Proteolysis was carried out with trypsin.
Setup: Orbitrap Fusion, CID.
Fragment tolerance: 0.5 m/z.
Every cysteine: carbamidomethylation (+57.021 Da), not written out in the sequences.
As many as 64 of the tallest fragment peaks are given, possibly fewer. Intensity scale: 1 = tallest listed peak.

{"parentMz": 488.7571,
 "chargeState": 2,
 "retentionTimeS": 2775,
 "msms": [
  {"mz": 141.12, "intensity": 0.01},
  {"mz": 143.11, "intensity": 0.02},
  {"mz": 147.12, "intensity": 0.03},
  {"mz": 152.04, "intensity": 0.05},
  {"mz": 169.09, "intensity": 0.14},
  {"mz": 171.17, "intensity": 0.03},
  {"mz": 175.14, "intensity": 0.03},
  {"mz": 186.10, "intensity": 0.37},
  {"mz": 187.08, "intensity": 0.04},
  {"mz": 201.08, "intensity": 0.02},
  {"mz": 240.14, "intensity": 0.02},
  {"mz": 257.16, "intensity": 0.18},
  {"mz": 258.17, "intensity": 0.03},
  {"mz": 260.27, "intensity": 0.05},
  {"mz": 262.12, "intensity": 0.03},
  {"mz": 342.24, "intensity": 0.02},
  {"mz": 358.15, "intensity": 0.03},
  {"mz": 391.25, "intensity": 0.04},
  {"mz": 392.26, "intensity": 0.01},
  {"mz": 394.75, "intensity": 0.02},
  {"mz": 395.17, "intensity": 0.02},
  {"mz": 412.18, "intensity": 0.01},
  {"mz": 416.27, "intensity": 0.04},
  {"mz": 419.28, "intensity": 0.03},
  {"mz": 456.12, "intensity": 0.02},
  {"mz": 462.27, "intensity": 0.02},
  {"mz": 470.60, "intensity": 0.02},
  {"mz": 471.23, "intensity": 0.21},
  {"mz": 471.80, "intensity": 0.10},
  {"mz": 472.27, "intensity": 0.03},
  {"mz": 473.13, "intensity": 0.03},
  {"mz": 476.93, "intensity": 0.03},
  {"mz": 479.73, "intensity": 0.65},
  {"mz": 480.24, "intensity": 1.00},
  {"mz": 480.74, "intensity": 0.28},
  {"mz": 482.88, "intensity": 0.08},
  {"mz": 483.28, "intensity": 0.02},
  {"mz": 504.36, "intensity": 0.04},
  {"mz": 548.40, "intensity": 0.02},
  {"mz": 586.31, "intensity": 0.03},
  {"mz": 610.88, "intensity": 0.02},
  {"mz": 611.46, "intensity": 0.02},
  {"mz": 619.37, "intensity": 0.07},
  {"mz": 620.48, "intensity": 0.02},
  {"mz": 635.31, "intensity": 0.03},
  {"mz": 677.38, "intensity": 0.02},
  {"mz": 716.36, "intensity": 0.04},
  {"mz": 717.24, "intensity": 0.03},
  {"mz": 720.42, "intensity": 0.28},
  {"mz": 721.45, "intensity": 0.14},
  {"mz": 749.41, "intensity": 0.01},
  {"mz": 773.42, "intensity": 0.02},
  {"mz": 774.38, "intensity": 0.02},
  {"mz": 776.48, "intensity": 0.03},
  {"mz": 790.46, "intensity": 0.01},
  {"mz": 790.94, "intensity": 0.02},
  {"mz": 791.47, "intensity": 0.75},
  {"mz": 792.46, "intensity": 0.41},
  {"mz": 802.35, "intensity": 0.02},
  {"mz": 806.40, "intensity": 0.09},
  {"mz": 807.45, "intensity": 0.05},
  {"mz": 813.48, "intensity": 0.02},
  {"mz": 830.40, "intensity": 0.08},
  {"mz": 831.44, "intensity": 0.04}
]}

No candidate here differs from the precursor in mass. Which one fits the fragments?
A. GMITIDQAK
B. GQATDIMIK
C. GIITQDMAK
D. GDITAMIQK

GQATDIMIK, listed as B.

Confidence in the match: confident, 99%
Fragment assignments: 147.12 [y1], 260.27 [y2], 391.25 [y3], 504.36 [y4], 619.37 [y5], 720.42 [y6], 791.47 [y7], 186.10 [b2], 257.16 [b3], 358.15 [b4], 586.31 [b6], 830.40 [b8], 773.42 [y7-H2O], 169.09 [b2-NH3], 240.14 [b3-NH3], 813.48 [b8-NH3], 480.24 [parent-H2O^2+], 392.26 [y3 M+1], 620.48 [y5 M+1], 721.45 [y6 M+1], 792.46 [y7 M+1], 831.44 [b8 M+1]